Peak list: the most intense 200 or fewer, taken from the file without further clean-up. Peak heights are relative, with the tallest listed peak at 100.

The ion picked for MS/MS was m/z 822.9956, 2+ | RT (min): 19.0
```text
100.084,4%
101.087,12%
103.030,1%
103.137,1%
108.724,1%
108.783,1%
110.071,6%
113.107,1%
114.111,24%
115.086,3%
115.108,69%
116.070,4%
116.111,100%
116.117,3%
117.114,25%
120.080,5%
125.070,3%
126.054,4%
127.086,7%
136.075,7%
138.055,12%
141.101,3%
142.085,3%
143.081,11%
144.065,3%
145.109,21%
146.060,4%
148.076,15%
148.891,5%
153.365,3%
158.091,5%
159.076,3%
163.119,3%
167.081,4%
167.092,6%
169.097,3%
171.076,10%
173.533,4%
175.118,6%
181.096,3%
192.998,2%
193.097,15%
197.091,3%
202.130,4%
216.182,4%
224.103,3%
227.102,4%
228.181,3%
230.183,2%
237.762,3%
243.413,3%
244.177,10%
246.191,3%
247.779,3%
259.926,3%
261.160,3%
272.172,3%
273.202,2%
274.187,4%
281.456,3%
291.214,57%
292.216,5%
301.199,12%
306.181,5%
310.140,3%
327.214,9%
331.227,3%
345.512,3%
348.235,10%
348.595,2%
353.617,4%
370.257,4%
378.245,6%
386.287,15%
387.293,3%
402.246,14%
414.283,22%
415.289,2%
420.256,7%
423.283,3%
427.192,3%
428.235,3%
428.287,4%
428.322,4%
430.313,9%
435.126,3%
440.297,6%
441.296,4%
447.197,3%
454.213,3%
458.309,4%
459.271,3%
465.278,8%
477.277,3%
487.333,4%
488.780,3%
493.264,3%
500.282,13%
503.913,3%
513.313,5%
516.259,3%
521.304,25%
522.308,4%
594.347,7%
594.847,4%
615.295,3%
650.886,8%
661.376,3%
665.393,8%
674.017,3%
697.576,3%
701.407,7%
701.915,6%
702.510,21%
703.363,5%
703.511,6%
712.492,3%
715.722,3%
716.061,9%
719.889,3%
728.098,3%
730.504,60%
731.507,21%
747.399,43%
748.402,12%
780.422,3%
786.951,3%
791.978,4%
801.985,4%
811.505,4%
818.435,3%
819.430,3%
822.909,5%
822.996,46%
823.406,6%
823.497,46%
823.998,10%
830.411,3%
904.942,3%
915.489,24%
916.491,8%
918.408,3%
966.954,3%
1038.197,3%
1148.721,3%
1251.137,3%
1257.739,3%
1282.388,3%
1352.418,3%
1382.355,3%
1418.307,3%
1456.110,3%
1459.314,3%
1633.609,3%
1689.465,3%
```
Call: [iTRAQ4plex]-VTIK[iTRAQ4plex]PAPETEK[iTRAQ4plex] - secure
Modifications: an iTRAQ 4-plex tag on the N-terminus, an iTRAQ 4-plex tag on K4 and an iTRAQ 4-plex tag on K11 | Calculated mass: 1643.9823 Da | Error: -3.5 ppm | Matched intensity: 63% | Cleavages seen: 9 of 10 | From protein: Complement C3 (C3, P01024) | Measured neutral mass: 1643.977 Da | Residues whose order the peaks leave open: P7-E8
Explained peaks: [(116.11, "reporter ion"), (115.11, "reporter ion"), (730.50, "b4"), (291.21, "y1"), (823.50, "precursor++ 13C"), (823.00, "precursor++"), (747.40, "y5"), (117.11, "reporter ion"), (521.30, "y3"), (915.49, "y7"), (114.11, "reporter ion"), (414.28, "b5++"), (145.11, "cleaved tag"), (702.51, "a4"), (731.51, "b4 13C"), (386.29, "internal IK[iTRAQ4plex]"), (402.25, "y2-H2O"), (748.40, "y5 13C"), (824.00, "precursor++ 13C2"), (244.18, "b1"), (430.31, "a3"), (327.21, "b2-H2O"), (916.49, "y7 13C"), (650.89, "y9++"), (701.41, "y10++"), (594.35, "y8++"), (420.26, "y2"), (701.92, "y10++ 13C"), (703.51, "a4 13C"), (440.30, "b3-H2O"), (292.22, "y1 13C"), (370.26, "internal K[iTRAQ4plex]P"), (274.19, "y1-NH3"), (458.31, "b3"), (216.18, "a1"), (594.85, "y8++ 13C"), (522.31, "y3 13C"), (441.30, "internal K[iTRAQ4plex]PA"), (227.10, "internal PE"), (487.33, "internal TIK[iTRAQ4plex]"), (387.29, "internal IK[iTRAQ4plex] 13C"), (141.10, "internal PA-CO"), (169.10, "internal PA"), (818.44, "y6"), (712.49, "b4-H2O"), (116.12, "reporter ion"), (273.20, "y1-H2O")]

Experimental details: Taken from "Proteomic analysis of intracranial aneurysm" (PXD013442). Sample species: Homo sapiens. Digestion: trypsin. Spectra were acquired by HCD fragmentation; the instrument was LTQ Orbitrap.